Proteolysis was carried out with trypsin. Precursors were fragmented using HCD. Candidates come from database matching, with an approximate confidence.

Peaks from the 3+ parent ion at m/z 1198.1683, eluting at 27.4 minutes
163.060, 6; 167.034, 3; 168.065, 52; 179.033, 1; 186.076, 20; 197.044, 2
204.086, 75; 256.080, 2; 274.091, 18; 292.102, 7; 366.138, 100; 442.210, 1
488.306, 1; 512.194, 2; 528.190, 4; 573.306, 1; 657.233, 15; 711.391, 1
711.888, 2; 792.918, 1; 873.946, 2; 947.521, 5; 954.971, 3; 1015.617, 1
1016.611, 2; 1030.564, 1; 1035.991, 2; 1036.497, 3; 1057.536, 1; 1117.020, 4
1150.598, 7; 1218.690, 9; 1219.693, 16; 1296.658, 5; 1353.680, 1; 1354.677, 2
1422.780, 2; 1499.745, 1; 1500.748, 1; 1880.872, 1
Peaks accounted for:
y4	488.306
b5	573.306
b4-18	442.210
HexNAc-2H2O	168.065
HexNAc-H2O	186.076
HexNAc	204.086
HexHexNAc	366.138
HexHexNAcFuc	512.194
Hex2HexNAc	528.190
Y0	947.521
Y1	1150.598
Y1+Fuc	1296.658
Y2	1353.680
Y2+Fuc	1499.745
Y2 isotope	1354.677
Y2+Fuc isotope	1500.748
Top candidate: NMTLLVEK plus an N-glycan near 2645 Da; its composition is open (0.90)
Observed mass: 3591.483 Da